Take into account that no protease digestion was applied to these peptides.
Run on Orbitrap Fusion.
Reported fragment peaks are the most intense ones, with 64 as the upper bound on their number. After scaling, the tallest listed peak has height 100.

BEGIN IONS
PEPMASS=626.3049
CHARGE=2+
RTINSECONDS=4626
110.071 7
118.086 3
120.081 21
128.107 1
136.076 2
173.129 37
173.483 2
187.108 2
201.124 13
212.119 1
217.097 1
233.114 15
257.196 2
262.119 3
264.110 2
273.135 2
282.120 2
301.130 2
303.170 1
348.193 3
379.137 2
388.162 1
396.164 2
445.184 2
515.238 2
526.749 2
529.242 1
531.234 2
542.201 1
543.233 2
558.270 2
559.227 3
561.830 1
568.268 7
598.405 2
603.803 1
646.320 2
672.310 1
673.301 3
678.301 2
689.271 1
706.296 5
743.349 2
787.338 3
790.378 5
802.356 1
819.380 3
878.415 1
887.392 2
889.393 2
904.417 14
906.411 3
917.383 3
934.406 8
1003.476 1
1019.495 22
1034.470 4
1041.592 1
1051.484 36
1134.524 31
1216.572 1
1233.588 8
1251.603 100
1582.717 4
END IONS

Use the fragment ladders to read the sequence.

The precursor ion (m/z 626.3049, charge 2+) has a neutral mass of 1250.595 Da.

y series, reading in from the C-terminus, initial value water plus a proton (19.018):
y1 118.086: +99.068 = V
y2 233.114: +115.028 = D
y(n) 646.320: +413.206 = a stretch that the mass alone does not identify
y(n) 790.378: +144.058 = a gap, perhaps G + S
y(n) 904.417: +114.039 = N
y(n) 1051.484: +147.067 = F
From the last y ion up to MH+: 200.12 = a gap, perhaps L/I + S, or T + V

b ions in order from the N-terminus, measured from a proton (1.007):
b2 201.124: +200.117 = a gap, perhaps L/I + S, or T + V
b3 348.193: +147.069 = F
b(n) 743.349: +395.156 = a stretch that the mass alone does not identify
b(n) 906.411: +163.062 = Y
b(n) 1019.495: +113.084 = L/I
b(n) 1134.524: +115.029 = D
Going from the last b ion to the whole peptide (MH+ minus water): 99.07 = V

b 743.349 plus y 646.320 differs from the neutral mass plus two protons by 137.06 = H

So far the sequence reads <gap 200.117>FN<gap 144.058>HYLDV, with masses in place of the unread parts. L stands for leucine or isoleucine, which have the same mass.

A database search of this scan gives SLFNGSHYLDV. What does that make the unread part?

200.117 = SL (calculated 200.116)
144.058 = GS (calculated 144.053)
Whole peptide: calculated 1250.593 Da, measured 1250.595.

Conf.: 0.99
Peak identities:
ion	m/z
y(1)	118.086
y(2)	233.114
y(5)	646.320
y(7)	790.378
y(8)	904.417
y(9)	1051.484
b(2)	201.124
b(3)	348.193
b(7)	743.349
b(8)	906.411
b(9)	1019.495
b(10)	1134.524
y(8)-NH3	887.392
b(8)-NH3	889.393
a(2)	173.129
a(8)	878.415
precursor	1251.603
internal-FN	262.119
internal-GSH-H2O	264.110
internal-HY-CO	273.135
internal-GSH	282.120
internal-HY	301.130
internal-SHY	388.162
internal-NGSH	396.164
internal-GSHY	445.184
internal-HYLD	529.242
H immonium	110.071
F immonium	120.081
Y immonium	136.076